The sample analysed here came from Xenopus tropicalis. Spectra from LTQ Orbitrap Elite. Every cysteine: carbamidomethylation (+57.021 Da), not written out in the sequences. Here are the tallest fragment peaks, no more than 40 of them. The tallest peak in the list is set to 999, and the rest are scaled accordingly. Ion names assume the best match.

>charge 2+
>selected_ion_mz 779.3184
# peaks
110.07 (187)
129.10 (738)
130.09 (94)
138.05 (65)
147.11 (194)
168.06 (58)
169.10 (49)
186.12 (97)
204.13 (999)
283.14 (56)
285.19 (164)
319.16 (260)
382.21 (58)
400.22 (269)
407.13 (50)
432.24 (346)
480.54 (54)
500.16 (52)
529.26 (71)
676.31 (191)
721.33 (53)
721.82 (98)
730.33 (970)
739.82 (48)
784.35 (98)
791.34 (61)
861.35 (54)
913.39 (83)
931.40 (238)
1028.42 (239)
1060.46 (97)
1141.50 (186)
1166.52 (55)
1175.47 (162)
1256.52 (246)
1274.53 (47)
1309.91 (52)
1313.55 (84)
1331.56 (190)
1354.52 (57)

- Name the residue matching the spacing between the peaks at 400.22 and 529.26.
  The two peaks differ by 129.04; this matches glutamate (E), residue mass 129.04.

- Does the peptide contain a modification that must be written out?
  Yes, it bears phosphorylation on S7.

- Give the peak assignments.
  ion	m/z
y1	147.11
y2	204.13
y3	319.16
y4	432.24
y6	676.31
y7	791.34
b2	186.12
b3	285.19
b4	400.22
b5	529.26
y1-H2O	129.10
y1-NH3	130.09
y9-H3PO4	931.40
y11-H3PO4	1175.47
y12-H3PO4	1274.53
y13-H3PO4	1331.56
b2-NH3	169.10
b4-H2O	382.21
b8-H3PO4	784.35
b9-H3PO4	913.39
b10-H3PO4	1028.42
b11-H3PO4	1141.50
b12-H3PO4	1256.52
b13-H3PO4	1313.55
precursor-H3PO4²⁺	730.33

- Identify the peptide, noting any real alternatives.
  {"KGVDEAS[+79.9663]DEDLDGK": "99%"}

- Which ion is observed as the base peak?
  m/z 204.13 represents y2, namely the last 2 residues (GK), charge 1+.